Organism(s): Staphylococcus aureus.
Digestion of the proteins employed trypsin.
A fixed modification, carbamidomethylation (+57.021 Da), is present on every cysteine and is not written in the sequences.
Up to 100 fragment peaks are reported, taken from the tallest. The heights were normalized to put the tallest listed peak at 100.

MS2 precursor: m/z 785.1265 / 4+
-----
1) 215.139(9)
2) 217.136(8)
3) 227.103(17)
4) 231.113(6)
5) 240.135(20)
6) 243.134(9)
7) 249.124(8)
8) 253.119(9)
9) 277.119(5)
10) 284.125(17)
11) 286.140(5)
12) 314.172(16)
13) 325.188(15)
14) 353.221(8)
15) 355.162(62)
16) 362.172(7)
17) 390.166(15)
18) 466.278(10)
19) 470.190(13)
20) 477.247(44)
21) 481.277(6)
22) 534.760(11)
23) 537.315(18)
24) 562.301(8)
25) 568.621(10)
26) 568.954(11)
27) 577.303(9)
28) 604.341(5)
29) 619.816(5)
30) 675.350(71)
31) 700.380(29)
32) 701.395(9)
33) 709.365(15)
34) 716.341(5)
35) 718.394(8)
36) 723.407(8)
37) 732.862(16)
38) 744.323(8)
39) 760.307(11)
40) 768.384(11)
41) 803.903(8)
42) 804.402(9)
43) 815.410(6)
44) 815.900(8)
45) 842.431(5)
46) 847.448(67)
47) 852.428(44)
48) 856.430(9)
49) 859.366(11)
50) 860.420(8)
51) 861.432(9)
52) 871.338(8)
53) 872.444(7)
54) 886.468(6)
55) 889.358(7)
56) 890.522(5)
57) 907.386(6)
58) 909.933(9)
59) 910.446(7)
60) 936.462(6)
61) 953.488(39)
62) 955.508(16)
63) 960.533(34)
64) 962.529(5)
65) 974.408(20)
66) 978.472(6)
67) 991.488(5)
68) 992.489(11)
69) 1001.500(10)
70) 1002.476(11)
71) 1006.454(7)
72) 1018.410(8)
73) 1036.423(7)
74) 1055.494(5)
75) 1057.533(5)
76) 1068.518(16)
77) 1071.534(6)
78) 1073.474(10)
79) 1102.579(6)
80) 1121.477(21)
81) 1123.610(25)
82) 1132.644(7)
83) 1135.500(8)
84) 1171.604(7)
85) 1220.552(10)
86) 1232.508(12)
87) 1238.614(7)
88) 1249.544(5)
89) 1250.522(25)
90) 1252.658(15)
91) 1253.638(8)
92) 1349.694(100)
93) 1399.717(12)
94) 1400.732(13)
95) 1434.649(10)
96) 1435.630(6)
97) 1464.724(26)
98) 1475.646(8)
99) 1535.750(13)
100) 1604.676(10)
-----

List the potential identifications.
{"ALEFN(+0.98)GTHMAFVDPAADPEYIFYAYKR": "good, 90%"}

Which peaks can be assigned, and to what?
y3 (466.278), y4 (537.315), y5 (700.380), y6 (847.448), y7 (960.533), y8 (1123.610), y8^2 (562.301), y10 (1349.694), y10^2 (675.350), y11 (1464.724), y11^2 (732.862), y12 (1535.750), y12^2 (768.384), y13^2 (803.903), y14^2 (852.428), y14^3 (568.621), y15^2 (909.933), y18^2 (1068.518), b3 (314.172), b10 (1073.474), b11 (1220.552), b13 (1434.649), internal LE-28 (215.139), internal PE (227.103), internal PAA (240.135), internal LE (243.134), internal EF-28 (249.124), internal EF (277.119), internal DPA (284.125), internal DPAA (355.162), internal FVD (362.172), internal PEY (390.166), y14^3 M+1 (568.954), y13^2 M+1 (804.402)

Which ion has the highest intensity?
The peak at m/z 1349.694 belongs to y10, i.e. the last 10 residues (PEYIFYAYKR), charge 1+.